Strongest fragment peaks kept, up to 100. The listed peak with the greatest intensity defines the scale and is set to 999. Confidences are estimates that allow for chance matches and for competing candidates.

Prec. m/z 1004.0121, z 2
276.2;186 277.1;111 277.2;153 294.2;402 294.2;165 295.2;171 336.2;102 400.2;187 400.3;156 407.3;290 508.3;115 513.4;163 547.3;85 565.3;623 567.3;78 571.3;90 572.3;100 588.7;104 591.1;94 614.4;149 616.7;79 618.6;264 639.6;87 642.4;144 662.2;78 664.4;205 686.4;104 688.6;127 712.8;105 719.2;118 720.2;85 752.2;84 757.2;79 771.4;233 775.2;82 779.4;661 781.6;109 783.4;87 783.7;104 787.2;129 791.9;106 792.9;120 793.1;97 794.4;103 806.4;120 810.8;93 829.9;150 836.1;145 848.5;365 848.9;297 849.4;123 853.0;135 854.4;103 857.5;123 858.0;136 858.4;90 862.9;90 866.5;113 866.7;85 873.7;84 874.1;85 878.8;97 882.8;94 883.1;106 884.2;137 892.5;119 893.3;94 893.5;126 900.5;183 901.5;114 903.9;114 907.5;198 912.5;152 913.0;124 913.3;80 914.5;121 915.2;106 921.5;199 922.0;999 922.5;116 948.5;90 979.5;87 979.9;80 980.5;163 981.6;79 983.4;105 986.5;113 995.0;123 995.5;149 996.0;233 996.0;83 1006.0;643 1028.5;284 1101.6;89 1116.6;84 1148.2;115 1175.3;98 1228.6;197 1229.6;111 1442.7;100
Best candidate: ISKALEEEQSLDVGTIQF
Estimated confidence: 99%
Matched intensity: 33% | Bonds covered: 14 of 17 | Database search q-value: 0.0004 | Protein's organism: Homo sapiens | Order taken from the database: I1-S2, K3-A4, Q17-F18
Interpreted peaks: {"294.2": "y2", "407.3": "y3", "508.3": "y4", "565.3": "y5", "664.4": "y6", "779.4": "y7", "892.5": "y8", "979.5": "y9", "903.9": "y16²⁺", "400.2": "b4", "513.4": "b5", "642.4": "b6", "771.4": "b7", "900.5": "b8", "1028.5": "b9", "1228.6": "b11", "1442.7": "b13", "276.2": "y2-H2O", "547.3": "y5-H2O", "848.5": "b16-H2O²⁺", "995.0": "precursor-H2O²⁺", "901.5": "b8 isotope", "1229.6": "b11 isotope"}

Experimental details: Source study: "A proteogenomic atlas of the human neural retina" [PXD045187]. Material from Homo sapiens was analysed. Sample details: material: neural retina; clinical group: healthy (no visual impairment). The proteins were cleaved with chymotrypsin. Analysis was carried out on timsTOF Pro 2. Low-resolution MS/MS; allow 0.5 m/z on fragment masses.